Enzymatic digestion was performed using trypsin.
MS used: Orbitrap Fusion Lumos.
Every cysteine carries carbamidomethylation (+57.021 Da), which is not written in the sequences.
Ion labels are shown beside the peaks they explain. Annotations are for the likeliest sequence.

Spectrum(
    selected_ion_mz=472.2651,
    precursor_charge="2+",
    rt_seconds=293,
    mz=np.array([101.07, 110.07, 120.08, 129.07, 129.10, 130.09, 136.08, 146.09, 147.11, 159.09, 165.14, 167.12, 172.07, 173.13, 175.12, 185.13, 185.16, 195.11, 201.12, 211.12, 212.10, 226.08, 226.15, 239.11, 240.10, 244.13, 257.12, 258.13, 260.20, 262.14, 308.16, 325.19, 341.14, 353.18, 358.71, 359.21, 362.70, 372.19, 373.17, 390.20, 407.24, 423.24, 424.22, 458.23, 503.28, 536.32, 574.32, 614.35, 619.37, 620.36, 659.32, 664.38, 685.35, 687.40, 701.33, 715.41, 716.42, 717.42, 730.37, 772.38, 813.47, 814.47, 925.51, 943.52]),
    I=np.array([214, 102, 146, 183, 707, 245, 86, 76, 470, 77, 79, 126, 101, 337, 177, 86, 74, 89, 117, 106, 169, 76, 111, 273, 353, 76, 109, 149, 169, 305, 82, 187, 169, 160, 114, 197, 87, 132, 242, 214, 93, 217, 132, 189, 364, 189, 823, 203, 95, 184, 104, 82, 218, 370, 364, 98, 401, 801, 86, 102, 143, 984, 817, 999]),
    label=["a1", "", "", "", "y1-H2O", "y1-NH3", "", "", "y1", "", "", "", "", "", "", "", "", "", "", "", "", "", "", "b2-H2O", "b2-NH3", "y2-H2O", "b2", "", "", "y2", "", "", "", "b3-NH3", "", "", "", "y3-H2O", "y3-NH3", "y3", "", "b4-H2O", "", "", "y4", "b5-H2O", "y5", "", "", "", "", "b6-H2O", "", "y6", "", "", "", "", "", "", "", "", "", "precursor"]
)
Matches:
- QQIALQDK, 0.99
Elemental formula: C40H70N12O14
Mass error: +2.3 ppm
Share of listed intensity explained: 44%
Bonds covered: 6 of 7
Precursor neutral mass: 942.516 Da
Residues whose order the peaks leave open: none